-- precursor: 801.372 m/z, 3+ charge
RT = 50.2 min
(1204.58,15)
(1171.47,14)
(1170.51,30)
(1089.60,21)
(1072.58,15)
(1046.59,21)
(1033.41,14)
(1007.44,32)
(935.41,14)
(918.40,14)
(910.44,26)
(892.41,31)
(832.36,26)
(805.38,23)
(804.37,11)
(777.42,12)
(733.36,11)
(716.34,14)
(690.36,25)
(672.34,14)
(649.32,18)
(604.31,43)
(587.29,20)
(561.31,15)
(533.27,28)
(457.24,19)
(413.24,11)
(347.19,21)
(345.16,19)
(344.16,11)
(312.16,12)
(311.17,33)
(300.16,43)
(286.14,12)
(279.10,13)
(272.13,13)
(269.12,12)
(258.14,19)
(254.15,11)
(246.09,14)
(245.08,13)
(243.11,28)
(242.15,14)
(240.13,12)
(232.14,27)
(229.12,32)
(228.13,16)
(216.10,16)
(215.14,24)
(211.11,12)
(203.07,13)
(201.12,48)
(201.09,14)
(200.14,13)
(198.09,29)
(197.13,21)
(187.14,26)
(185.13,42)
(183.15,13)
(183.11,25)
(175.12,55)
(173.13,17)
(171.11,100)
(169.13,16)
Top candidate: unidentified
Measured neutral mass: 2401.094 Da

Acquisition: Protease: trypsin. The spectra were recorded with HCD fragmentation.